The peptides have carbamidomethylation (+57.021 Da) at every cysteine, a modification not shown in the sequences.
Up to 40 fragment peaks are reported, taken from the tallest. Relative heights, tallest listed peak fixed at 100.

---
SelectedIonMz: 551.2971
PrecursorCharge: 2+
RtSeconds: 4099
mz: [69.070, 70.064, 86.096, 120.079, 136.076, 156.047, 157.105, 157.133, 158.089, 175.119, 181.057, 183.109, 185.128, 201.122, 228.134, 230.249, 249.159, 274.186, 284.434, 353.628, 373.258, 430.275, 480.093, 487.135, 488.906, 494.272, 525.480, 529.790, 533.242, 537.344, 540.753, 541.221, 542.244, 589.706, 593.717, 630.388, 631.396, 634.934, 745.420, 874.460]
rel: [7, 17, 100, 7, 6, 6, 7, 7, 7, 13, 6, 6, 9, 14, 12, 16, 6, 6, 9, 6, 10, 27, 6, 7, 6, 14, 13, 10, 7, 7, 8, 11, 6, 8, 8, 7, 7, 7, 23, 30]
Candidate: (carb)-AIEDSLGVVR [good]
PTMs: carbamylation on the N-terminus | Chemical formula: C46H80N14O17 | Calculated mass: 1100.5826 Da | Mass error: -2.7 ppm | Explained intensity: 55% | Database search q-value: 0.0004
Identified fragments:
y1	175.119
y2	274.186
y3	373.258
y4	430.275
y6	630.388
y7	745.420
y8	874.460
y9++	494.272
b2	228.134
b5-H2O	541.221
internal SL	201.122
immonium L/I	86.096

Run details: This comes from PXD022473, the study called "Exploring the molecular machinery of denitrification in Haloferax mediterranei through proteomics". Sample: Haloferax mediterranei ATCC 33500. Sample details: strain: R-4 (ATCC 33500); material: membrane fraction (detergent micelles); genotype: wild type; treatment: anaerobic with 50 mM nitrate (denitrifying); time: 6 days anaerobic incubation; medium: 20% salt water with 0.5% yeast extract; extract: Triton X-100 solubilised membrane proteins; method: reversed-phase peptide LC, positive ESI QTOF, Auto MS/MS. The proteins were cleaved with trypsin. Peptide fragmentation: CID.